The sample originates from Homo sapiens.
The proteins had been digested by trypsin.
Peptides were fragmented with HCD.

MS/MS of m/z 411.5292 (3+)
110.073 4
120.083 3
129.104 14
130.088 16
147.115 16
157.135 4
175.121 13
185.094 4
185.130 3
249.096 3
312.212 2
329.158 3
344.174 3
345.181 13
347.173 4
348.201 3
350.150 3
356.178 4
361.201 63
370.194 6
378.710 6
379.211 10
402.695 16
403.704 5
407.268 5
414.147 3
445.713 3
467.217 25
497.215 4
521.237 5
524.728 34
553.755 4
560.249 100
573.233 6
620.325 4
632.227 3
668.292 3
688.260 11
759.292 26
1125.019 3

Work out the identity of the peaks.
y1 = 175.121, y2 = 361.201, y5^2 = 345.181, y6^2 = 402.695, y7^2 = 467.217, y8^2 = 524.728, y9^2 = 560.249, b2 = 185.130, y2-NH3 = 344.174, a2 = 157.135, int(DRG) = 329.158

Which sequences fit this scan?
IADEDRGN[+0.9840]WR [very high, 99%]

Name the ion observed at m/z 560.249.
That peak, m/z 560.249, is y9^2: the last 9 residues (ADEDRGNWR), charge 2+.

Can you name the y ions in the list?
y1, y2, y5, y6, y7, y8 and y9.

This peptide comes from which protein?
Eukaryotic translation initiation factor 3 subunit A (EIF3A, Q14152), residues 1001 to 1010.

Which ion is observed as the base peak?
m/z 560.249 = y9^2; the last 9 residues (ADEDRGNWR), charge 2+.